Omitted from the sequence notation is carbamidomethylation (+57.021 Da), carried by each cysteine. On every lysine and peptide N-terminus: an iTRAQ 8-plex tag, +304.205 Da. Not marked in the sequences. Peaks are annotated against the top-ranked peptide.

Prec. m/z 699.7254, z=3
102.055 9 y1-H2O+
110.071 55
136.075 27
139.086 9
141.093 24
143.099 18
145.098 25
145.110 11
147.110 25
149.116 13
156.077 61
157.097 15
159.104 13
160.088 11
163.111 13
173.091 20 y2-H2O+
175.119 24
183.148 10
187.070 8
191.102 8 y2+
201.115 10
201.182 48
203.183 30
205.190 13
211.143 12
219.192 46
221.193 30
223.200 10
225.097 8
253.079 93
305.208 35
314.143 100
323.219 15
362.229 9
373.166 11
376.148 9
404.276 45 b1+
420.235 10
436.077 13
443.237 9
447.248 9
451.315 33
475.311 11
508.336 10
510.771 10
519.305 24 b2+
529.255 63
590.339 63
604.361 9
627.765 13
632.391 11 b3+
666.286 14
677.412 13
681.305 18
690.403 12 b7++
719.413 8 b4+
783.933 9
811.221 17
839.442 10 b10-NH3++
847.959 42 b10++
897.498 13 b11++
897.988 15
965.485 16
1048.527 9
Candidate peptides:
#1 VDISNNKGEEVLAT (90%)
Molecular formula: C76[13C]14H153N23[15N]2O31
Theoretical neutral mass: 2096.1575 Da
Precursor error: -1.5 ppm
Intensity explained: 14%
Bonds covered: 8 of 13
Neutral mass: 2096.154 Da
Peptide ends: one end was not made by the enzyme
Order taken from the database: N5-K7, G8-E10, A13-T14

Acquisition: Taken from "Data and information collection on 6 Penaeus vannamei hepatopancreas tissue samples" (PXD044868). Species: Penaeus vannamei. Sample conditions: material: hepatopancreas; treatment: white spot syndrome virus infection; time: 12 h post infection. The digesting enzyme was trypsin. Source instrument: Q Exactive HF.